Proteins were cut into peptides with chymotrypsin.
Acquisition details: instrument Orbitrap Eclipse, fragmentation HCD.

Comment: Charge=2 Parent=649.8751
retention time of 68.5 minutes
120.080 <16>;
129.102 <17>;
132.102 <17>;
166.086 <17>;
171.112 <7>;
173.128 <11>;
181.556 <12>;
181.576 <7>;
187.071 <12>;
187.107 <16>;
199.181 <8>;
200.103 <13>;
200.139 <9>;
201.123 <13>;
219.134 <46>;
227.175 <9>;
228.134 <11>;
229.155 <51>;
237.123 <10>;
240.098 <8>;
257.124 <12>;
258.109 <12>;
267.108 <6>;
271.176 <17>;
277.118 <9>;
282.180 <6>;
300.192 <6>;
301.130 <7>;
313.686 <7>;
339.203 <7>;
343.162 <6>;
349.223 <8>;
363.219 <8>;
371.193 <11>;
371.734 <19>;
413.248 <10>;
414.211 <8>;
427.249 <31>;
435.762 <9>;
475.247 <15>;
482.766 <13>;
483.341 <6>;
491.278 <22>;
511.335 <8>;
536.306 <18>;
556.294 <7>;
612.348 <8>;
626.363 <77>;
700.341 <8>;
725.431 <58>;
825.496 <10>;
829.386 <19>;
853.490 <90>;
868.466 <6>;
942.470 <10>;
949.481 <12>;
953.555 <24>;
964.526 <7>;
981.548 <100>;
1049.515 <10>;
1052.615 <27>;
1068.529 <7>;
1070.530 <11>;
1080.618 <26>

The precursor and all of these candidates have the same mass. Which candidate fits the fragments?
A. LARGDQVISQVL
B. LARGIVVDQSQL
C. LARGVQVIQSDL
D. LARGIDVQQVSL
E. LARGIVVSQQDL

Candidate D. Matched b and y ions per candidate: 3 for A, 3 for B, 2 for C, 12 for D and 3 for E.

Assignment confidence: very high
Assigned peaks: 132.102 (y1); 219.134 (y2); 511.335 (b5); 626.363 (b6); 313.686 (b6^2); 725.431 (b7); 363.219 (b7^2); 853.490 (b8); 427.249 (b8^2); 981.548 (b9); 491.278 (b9^2); 1080.618 (b10); 201.123 (y2-H2O); 300.192 (y3-H2O); 964.526 (b9-NH3); 482.766 (b9-NH3^2); 483.341 (a5); 825.496 (a8); 953.555 (a9); 1052.615 (a10); 171.112 (internal GI); 187.107 (internal VS); 200.139 (internal VQ-CO); 228.134 (internal VQ); 257.124 (internal QQ); 343.162 (internal DVQ)